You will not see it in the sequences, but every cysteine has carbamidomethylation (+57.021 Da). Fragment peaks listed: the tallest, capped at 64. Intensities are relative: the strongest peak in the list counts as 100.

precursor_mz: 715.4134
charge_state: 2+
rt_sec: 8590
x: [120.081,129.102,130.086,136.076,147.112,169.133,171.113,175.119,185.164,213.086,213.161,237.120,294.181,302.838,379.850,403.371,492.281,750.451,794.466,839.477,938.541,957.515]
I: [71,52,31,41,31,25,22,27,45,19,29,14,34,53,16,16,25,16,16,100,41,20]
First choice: RFPLIPDVPTFK
How sure: 90%
Mods: none; Chemical formula: C70H108N16O16; Mass error: -0.5 ppm; Bond coverage: 4 of 11; Source protein: Exported protein (PMI2937, B4EZN9); Residues: 235-246; Species: Proteus mirabilis; Precursor neutral mass: 1428.812 Da
Fragment annotation: 147.112 -> y1, 294.181 -> y2, 492.281 -> y4, 839.477 -> b7, 938.541 -> b8, 129.102 -> y1-H2O, 130.086 -> y1-NH3, 213.086 -> internal PD, 120.081 -> immonium F

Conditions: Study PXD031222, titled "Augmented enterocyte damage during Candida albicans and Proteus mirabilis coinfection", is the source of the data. Species listed for the study: Candida albicans and Proteus mirabilis HI4320. Experimental condition: strain: HI4320; medium: KBM cell culture medium; treatment: none (unconditioned medium); time: 5 h. Digested with trypsin. MS/MS acquired on Q Exactive HF.